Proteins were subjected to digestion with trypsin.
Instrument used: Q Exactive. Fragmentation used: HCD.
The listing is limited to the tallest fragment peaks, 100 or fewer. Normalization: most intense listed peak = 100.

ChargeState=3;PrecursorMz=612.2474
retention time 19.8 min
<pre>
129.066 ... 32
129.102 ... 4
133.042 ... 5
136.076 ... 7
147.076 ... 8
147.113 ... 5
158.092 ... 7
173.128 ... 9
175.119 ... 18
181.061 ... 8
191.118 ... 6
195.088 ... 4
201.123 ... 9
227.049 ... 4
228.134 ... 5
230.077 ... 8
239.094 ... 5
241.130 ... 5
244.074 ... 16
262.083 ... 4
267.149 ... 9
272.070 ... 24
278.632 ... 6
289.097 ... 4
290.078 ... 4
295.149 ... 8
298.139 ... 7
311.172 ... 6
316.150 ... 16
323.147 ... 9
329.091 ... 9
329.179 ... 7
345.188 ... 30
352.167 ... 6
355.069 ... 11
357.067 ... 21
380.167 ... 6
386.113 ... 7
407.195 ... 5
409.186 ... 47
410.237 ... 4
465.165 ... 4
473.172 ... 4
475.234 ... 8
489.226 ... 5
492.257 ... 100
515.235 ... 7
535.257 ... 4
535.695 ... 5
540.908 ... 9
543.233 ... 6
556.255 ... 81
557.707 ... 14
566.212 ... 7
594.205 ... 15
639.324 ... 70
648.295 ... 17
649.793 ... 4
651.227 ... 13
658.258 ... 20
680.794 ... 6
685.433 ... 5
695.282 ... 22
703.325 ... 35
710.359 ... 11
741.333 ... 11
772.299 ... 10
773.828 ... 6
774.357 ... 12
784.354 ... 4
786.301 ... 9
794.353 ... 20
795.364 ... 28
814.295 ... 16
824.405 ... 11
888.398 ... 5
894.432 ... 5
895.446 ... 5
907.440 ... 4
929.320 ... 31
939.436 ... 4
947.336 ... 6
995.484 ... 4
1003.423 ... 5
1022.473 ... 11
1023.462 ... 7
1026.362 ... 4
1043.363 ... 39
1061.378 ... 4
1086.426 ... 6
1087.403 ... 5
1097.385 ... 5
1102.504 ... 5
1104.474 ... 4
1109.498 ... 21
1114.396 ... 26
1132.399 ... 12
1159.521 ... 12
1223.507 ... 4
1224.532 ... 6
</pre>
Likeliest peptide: EC[Carbamidomethyl]GGAHGYDNAFFSM[Oxidation]R
Confidence in the match: almost certain
Calculated mass: 1833.7199 Da; Precursor error: +0.3 ppm; Share of listed intensity explained: 57%; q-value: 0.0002
Explained peaks:
133.042 → Imm-C(cam)
136.076 → Imm-Y
158.092 → y1-NH3
175.119 → y1
262.083 → a2
272.070 → b2-H2O
278.632 → y4++
290.078 → b2
323.147 → int. GGAH
329.091 → b3-H2O
345.188 → y3-CH4SO
352.167 → y5++
386.113 → b4-H2O
409.186 → y3
465.165 → b9-H2O++
492.257 → y4-CH4SO
556.255 → y4
557.707 → b11-H2O++
594.205 → b6-H2O
639.324 → y5-CH4SO
651.227 → b7-H2O
680.794 → y11++
703.325 → y5
710.359 → y6-CH4SO
774.357 → y6
814.295 → b8-H2O
824.405 → y7-CH4SO
888.398 → y7
929.320 → b9-H2O
939.436 → y8-CH4SO
947.336 → b9
1003.423 → y8
1043.363 → b10-H2O
1061.378 → b10
1114.396 → b11-H2O
1132.399 → b11
1159.521 → y10-CH4SO
1223.507 → y10
Probably co-isolated: ISDLVC[Carbamidomethyl]QMEK (2+, m/z 611.79): y1 147.113, b2 201.123, b3 316.150, y3 407.195, y4 535.257, y5 695.282, y6 794.353, y7 907.440, y9 1109.498